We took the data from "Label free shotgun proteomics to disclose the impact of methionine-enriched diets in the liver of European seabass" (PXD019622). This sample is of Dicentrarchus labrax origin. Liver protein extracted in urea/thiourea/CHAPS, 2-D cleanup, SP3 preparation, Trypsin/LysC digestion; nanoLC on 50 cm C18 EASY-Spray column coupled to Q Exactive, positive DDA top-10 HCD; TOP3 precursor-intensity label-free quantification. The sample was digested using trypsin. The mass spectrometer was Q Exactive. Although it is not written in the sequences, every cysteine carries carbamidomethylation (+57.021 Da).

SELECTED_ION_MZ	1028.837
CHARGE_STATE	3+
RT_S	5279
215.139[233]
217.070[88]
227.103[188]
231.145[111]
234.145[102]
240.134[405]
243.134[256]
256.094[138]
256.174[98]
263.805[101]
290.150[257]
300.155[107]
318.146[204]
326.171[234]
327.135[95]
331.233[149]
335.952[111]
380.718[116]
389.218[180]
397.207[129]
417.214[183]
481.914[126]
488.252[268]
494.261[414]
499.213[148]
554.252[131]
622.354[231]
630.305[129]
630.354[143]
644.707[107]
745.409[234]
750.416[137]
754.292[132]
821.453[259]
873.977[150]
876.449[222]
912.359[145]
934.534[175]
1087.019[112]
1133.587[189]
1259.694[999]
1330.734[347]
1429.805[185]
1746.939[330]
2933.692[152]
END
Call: IEGAGSVM[+15.9949]STACGTPGYVAPEVLAQKPYSK
Reliability: 60%
Competing matches: IEGSGSVMSTACGTPGYVAPEVLAQKPYSK 30%
Precursor neutral mass: 3083.489 Da
Fragment annotation for the leading candidate: 1259.694 (y11+); 494.261 (y4+); 1330.734 (y12+); 1746.939 (y16+); 488.252 (PGYVA internal); 821.453 (y7+); 243.134 (b2+); 326.171 (PEV internal); 215.139 (a2+); 622.354 (y5+); 318.146 (PGY internal); 227.103 (PE internal); 1429.805 (y13+); 417.214 (PGYV internal); 389.218 (KPY internal); 934.534 (y8+); 873.977 (y16++); 630.354 (y11++); 750.416 (y6+); 397.207 (y3+); 300.155 (b3+); 234.145 (y2+)